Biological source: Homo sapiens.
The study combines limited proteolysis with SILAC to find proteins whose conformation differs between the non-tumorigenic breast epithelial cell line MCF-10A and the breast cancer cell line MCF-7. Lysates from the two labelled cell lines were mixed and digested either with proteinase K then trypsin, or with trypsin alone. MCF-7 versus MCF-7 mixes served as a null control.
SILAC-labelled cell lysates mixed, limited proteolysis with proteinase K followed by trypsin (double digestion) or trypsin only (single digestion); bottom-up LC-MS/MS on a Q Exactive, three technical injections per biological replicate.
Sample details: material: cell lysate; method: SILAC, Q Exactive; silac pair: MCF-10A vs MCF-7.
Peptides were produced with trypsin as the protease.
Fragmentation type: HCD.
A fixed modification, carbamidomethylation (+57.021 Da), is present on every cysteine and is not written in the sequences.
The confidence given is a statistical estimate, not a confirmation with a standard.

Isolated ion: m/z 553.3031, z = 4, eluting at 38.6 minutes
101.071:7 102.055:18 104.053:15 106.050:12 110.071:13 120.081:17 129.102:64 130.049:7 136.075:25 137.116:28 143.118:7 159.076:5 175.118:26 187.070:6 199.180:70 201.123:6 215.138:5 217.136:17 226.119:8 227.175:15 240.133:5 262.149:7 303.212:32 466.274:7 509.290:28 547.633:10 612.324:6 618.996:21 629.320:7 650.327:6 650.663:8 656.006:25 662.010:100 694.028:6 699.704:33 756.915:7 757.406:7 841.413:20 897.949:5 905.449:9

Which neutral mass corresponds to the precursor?
Applying (m/z − 1.00728) × 4 yields 2209.183 Da.

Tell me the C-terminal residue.
R = arginine.

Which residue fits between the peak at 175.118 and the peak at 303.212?
It works out to 128.094, which fits lysine (K) (residue mass 128.095).

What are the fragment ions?
y1 +R (175.118), y2 +K (303.212), y10^3 (466.274), y11^3 +E (509.290), y12^3 +D (547.633), y14^3 +VD (618.996), y15^3 +E (662.010), y16^3 +I (699.704), b2 +LI (227.175), a2 (199.180), immonium E (102.055), immonium F (120.081), immonium Y (136.075)

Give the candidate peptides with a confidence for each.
{"LIEVDDERKLRTFYEKR": "very high, 99%"}

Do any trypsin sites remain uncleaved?
4 skipped, after R8, K9, R11 and K16.

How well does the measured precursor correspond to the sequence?
Using the theoretical m/z of 553.3037, one obtains an error of -1.0 ppm.

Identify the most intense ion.
The identity of the m/z 662.010 peak is y15^3: the last 15 residues (EVDDERKLRTFYEKR), charge 3+.

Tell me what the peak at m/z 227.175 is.
At m/z 227.175 the ion is b2, which denotes the first 2 residues (LI), charge 1+.